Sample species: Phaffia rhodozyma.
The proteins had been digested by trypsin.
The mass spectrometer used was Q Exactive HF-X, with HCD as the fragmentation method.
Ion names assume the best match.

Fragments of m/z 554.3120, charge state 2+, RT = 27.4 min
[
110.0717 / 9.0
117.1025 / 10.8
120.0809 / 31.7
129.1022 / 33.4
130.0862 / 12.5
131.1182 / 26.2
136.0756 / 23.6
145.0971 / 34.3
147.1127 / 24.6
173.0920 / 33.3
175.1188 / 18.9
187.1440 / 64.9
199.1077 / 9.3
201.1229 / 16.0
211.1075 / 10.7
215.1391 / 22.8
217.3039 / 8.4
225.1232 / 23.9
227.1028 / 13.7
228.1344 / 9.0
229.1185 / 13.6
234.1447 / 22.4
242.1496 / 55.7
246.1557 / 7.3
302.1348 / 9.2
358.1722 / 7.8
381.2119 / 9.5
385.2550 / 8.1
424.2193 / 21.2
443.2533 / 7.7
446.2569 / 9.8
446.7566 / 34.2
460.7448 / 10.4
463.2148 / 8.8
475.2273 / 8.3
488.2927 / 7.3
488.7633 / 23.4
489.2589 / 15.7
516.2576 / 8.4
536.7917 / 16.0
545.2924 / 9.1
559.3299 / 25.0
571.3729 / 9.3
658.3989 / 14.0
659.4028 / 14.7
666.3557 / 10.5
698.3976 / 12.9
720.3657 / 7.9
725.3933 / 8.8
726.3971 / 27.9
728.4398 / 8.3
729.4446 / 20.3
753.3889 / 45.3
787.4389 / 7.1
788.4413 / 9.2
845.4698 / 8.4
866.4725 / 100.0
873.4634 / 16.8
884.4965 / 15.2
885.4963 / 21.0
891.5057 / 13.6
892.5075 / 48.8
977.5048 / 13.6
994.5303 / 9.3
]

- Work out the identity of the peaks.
  147.1127: y1 +K
424.2193: y4 +GGY
666.3557: y5 +K(+114.04)
753.3889: y6 +S
866.4725: y7 +L
994.5303: y8 +Q
242.1496: b2 +IQ
129.1022: y1-H2O
130.0862: y1-NH3
977.5048: y8-NH3
488.7633: y8-H2O++
489.2589: y8-NH3++
225.1232: b2-NH3
136.0756: imm(Y)

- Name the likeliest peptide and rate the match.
  IQLSK(+114.04)GGYK
Posterior probability: 99%
Close rivals: none close